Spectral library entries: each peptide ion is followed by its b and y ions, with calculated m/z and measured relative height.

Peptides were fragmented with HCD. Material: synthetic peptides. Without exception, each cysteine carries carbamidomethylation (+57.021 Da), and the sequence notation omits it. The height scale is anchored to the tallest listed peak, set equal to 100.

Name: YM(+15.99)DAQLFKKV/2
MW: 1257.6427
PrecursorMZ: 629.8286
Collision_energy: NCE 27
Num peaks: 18
246.181 57 y2
311.106 34 b2
374.276 34 y3
426.133 29 b3
474.779 6 y8++
497.170 11 b4
521.345 23 y4
548.297 49 y9++
571.289 23 b9++
625.229 11 b5
634.429 17 y5
738.313 17 b6
762.487 14 y6
833.524 29 y7
885.381 14 b7
948.551 100 y8
1013.476 6 b8
1095.587 11 y9

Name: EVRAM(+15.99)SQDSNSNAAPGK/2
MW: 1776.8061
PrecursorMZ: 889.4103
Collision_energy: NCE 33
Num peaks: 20
147.113 8 y1
204.134 12 y2
301.187 100 y3
372.224 12 y4
385.219 2 b3
443.261 3 y5
567.746 2 b10++
603.292 1 b5
611.262 4 b11++
668.283 4 b12++
703.802 13 b13++
818.383 2 b7
824.889 4 y16++
845.411 4 y9
933.409 6 b8
1134.484 3 b10
1221.516 1 b11
1335.559 1 b12
1406.596 4 b13
1477.634 22 b14

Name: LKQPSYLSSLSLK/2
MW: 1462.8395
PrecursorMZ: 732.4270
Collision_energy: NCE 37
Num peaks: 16
147.113 24 y1
242.186 69 b2
260.197 16 y2
347.229 20 y3
370.245 100 b3
459.258 3 b8++
460.313 12 y4
547.345 19 y5
602.832 21 b11++
634.377 42 y6
747.461 24 y7
910.524 8 y8
997.556 18 y9
1094.609 81 y10
1204.657 13 b11
1222.668 6 y11

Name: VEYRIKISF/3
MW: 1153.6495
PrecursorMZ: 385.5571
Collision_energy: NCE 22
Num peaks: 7
166.086 10 y1
229.118 7 b2
253.118 5 y2
382.245 1 y6++
463.777 44 y7++
495.293 3 b8++
528.298 100 y8++

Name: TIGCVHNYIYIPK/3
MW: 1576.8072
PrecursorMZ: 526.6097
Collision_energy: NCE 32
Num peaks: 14
147.113 9 y1
215.139 14 b2
244.166 100 y2
357.250 6 y3
520.313 3 y4
524.285 9 y8++
573.819 3 y9++
633.397 2 y5
653.834 2 y10++
682.345 41 y11++
738.887 3 y12++
796.460 2 y6
910.503 4 y7
1047.562 3 y8

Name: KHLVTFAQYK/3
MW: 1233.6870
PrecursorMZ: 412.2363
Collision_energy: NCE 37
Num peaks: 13
147.113 42 y1
190.126 1 b3++
266.161 50 b2
310.176 100 y2
363.719 1 b6++
379.245 50 b3
438.235 15 y3
478.314 11 b4
509.272 62 y4
579.361 7 b5
656.340 24 y5
726.430 2 b6
757.388 10 y6

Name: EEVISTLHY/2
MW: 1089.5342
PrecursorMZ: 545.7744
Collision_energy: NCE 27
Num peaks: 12
259.092 27 b2
319.140 18 y2
358.161 13 b3
367.198 6 y6++
416.732 4 y7++
432.224 5 y3
471.245 2 b4
533.272 14 y4
620.304 100 y5
733.388 53 y6
832.456 28 y7
961.499 2 y8

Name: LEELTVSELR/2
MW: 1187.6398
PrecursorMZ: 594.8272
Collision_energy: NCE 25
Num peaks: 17
175.119 5 y1
243.134 99 b2
288.203 11 y2
352.701 2 y6++
372.177 61 b3
417.246 9 y3
473.764 4 y8++
485.261 16 b4
504.278 57 y4
538.285 3 y9++
586.308 13 b5
603.346 50 y5
685.377 3 b6
704.394 100 y6
817.478 46 y7
946.520 97 y8
1075.563 12 y9

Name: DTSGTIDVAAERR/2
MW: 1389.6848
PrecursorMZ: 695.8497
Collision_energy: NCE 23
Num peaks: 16
175.119 7 y1
217.082 1 b2
331.220 18 y2
351.206 28 y6++
408.720 2 y7++
462.183 3 b5
465.262 1 y8++
544.296 2 y10++
575.267 2 b6
587.812 4 y11++
602.337 2 y5
638.336 100 y12++
690.294 10 b7
701.405 19 y6
816.432 1 y7
1216.580 2 b12

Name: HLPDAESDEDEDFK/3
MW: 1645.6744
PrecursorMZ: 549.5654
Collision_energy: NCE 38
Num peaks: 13
147.113 34 y1
251.150 100 b2
294.181 50 y2
409.208 15 y3
463.230 26 b4
534.267 38 b5
538.251 12 y4
653.278 19 y5
663.310 13 b6
782.320 16 y6
865.369 2 b8
897.347 11 y7
984.379 11 y8

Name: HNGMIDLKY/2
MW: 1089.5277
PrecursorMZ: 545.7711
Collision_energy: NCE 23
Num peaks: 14
182.081 17 y1
252.109 20 b2
310.176 21 y2
423.260 46 y3
440.171 4 b4
455.234 17 b8++
538.287 4 y4
553.255 7 b5
651.371 3 y5
668.282 75 b6
781.366 100 b7
839.433 18 y7
909.461 10 b8
953.476 18 y8

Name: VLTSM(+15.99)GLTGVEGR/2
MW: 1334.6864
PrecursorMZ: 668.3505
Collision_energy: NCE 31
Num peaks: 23
175.119 6 y1
213.160 59 b2
232.140 25 y2
314.207 13 b3
361.183 23 y3
401.239 2 b4
460.251 6 y4
468.234 15 y9++
511.750 13 y10++
517.273 50 y5
548.275 2 b5
562.274 18 y11++
605.296 4 b6
618.321 85 y6
618.816 8 y12++
718.380 2 b7
731.405 19 y7
788.426 100 y8
876.450 2 b9
935.461 32 y9
1022.494 40 y10
1123.541 53 y11
1236.625 2 y12

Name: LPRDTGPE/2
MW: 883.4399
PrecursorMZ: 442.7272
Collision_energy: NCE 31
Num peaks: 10
245.113 45 y2
302.135 4 y3
320.674 2 b6++
367.245 2 b3
386.185 12 y7++
482.272 5 b4
583.320 6 b5
640.341 100 b6
674.310 12 y6
771.363 72 y7